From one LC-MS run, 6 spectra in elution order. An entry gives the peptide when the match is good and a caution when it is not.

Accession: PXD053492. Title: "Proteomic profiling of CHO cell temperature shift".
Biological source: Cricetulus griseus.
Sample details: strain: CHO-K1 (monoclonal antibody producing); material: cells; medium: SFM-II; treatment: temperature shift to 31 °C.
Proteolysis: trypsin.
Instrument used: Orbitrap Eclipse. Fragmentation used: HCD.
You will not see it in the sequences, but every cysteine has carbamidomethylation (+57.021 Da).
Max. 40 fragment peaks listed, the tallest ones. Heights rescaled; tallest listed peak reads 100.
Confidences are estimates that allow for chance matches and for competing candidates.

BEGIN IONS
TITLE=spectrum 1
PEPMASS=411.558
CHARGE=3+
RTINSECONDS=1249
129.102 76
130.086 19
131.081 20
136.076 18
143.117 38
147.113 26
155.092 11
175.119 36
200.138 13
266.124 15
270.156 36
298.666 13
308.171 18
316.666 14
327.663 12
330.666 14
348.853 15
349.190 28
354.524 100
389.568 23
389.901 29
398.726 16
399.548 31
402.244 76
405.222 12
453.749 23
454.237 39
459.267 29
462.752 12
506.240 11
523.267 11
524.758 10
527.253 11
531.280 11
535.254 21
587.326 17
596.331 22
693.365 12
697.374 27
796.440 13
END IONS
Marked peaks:
143.117	a2
175.119	y1
266.124	internal HQ
270.156	y5²⁺
298.666	y6²⁺
308.171	b3
349.190	y7²⁺
354.524	y10³⁺
398.726	y8²⁺
402.244	y4
405.222	p-H2O³⁺
453.749	y9-H2O²⁺
454.237	y9-NH3²⁺
462.752	y9²⁺
531.280	y10²⁺
596.331	y6
693.365	b7
697.374	y7
796.440	y8
Best candidate: GLHQVTGHGGLR picked at isotope +1 [0.99]
PTMs: none
Monoisotopic mass: 1230.6582 Da
Bond coverage: 8 of 11
Observed mass: 1231.652 Da (M+1 peak)

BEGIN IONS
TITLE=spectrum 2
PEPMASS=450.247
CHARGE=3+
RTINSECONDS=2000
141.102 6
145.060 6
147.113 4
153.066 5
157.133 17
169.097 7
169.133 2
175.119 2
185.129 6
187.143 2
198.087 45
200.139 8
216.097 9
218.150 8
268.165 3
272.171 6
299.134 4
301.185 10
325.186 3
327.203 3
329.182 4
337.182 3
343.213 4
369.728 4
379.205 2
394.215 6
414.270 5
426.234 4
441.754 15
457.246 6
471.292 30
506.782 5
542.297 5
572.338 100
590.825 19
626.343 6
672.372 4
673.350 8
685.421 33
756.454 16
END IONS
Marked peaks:
141.102	a2
169.097	b2
175.119	y1
272.171	y2
457.246	y8²⁺
506.782	y9²⁺
542.297	y10²⁺
590.825	y11²⁺
626.343	y12²⁺
Best candidate: PAPAVPTGTREPR [0.99]
PTMs: none
Monoisotopic mass: 1347.7259 Da
Bond coverage: 7 of 12
Observed mass: 1347.719 Da

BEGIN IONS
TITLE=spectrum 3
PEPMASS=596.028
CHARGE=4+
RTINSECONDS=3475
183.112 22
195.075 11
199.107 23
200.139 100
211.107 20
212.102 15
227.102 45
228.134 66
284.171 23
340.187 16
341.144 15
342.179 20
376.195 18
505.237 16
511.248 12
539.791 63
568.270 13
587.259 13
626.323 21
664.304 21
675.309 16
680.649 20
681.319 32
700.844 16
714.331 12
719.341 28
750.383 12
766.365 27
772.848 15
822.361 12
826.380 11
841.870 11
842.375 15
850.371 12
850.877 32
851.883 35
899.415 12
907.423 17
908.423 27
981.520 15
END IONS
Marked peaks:
376.195	y4
505.237	y5
700.844	b13²⁺
750.383	b14²⁺
Best candidate: GEHDLISNGQHVLVCSQ[Deamidated]EGSGR picked at isotope +1 [0.30] or GEHDLISNGQHVLVCSQEGSGR picked at isotope +2 [0.20] or GEHDLISN[Deamidated]GQHVLVCSQEGSGR picked at isotope +1 [0.10]
Observed mass: 2380.083 Da (M+1 peak)

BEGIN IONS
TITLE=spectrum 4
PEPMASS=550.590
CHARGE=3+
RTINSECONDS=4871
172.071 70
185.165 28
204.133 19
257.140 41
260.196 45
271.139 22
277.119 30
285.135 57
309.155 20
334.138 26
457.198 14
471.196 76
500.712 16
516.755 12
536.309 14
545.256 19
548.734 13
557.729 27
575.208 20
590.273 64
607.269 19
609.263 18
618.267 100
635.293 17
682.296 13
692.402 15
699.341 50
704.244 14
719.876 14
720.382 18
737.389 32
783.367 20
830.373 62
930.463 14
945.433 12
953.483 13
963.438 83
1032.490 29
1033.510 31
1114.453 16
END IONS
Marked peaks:
257.140	a2
260.196	y2
277.119	internal FE
285.135	b2
334.138	internal FEG
457.198	b8²⁺
471.196	b4
500.712	b9²⁺
516.755	y9²⁺
536.309	y4
548.734	b10-H2O²⁺
557.729	b10²⁺
590.273	a5
618.267	b5
737.389	y6
1032.490	y9
1114.453	b10
Best candidate: HFEGFPT[Dehydrated]DSNFELK [0.45] or HFEGFPTD[Dehydrated]SNFELK [0.40]
Observed mass: 1648.748 Da

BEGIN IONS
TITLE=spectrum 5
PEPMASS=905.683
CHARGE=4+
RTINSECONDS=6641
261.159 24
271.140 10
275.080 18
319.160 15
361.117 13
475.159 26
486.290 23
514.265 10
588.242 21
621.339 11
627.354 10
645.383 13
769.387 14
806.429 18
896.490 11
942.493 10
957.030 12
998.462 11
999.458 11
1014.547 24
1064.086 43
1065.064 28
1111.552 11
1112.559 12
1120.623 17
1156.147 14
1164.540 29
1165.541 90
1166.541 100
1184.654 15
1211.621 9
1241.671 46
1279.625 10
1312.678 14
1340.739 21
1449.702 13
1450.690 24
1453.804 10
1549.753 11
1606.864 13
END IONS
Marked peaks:
486.290	y4
942.493	y8
Best candidate: ADIGTPSNFQHIGHVGWDPNTGFDLNNLDPELK picked at isotope +1 [0.40]
Observed mass: 3618.703 Da (M+1 peak)

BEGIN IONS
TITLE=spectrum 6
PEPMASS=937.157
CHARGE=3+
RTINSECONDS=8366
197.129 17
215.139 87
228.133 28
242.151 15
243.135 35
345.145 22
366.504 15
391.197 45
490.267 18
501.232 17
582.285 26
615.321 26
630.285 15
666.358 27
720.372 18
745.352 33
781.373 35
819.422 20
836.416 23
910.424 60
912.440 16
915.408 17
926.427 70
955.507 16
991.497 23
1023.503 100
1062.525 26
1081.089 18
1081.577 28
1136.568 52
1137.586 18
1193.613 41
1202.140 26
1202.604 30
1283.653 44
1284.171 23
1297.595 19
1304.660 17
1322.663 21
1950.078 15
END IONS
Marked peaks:
215.139	a2
228.133	internal QV
242.151	internal LQ
243.135	b2
391.197	y6²⁺
630.285	b5-H2O
666.358	y5
781.373	y6
910.424	y7
1023.503	y8
1081.089	y19²⁺
1193.613	y10
1202.140	y21²⁺
1283.653	y22²⁺
1304.660	y11-H2O
1322.663	y11
Best candidate: EIYNQVNVVLKDAEGILEDLQSYR picked at isotope +1 [0.90]
PTMs: none
Monoisotopic mass: 2807.4341 Da
Bond coverage: 9 of 23
Observed mass: 2808.449 Da (M+1 peak)